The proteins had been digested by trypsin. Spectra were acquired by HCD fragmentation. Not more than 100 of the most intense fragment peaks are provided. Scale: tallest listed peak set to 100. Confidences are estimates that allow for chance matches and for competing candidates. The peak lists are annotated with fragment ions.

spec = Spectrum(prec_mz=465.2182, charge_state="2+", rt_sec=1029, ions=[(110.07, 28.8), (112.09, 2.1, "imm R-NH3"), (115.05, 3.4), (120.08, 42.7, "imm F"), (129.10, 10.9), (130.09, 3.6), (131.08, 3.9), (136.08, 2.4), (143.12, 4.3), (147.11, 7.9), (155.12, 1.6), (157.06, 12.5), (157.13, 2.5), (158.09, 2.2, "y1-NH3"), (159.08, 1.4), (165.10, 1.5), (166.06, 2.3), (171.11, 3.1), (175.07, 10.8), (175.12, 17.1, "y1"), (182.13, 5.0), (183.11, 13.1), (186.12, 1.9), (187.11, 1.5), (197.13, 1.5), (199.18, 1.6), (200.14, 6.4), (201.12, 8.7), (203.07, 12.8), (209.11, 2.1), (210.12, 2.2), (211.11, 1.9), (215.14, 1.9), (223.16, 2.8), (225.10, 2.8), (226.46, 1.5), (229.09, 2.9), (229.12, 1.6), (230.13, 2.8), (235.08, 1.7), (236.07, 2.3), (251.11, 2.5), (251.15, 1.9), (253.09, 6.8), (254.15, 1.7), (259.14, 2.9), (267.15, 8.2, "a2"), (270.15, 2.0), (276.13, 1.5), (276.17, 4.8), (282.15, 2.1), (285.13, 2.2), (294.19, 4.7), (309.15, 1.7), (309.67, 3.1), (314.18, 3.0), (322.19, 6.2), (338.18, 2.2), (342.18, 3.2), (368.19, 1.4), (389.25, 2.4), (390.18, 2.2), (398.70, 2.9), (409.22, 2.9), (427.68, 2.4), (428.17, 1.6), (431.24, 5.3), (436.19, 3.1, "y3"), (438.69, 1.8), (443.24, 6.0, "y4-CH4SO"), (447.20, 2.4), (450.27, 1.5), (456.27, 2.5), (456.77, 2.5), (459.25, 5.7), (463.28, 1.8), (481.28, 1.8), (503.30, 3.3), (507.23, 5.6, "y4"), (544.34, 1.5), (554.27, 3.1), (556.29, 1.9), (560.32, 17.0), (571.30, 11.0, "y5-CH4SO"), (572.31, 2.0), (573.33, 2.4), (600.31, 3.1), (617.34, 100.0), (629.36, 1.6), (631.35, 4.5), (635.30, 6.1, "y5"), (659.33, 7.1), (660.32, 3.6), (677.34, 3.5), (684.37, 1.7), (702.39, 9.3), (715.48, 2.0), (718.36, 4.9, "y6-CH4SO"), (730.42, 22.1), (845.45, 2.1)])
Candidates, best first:
1. FFQANM(ox)R (0.90)
Mods: oxidation on M6 | Formula: C41H60N12O11S | Error: -0.7 ppm | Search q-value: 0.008 | Neutral mass: 928.422 Da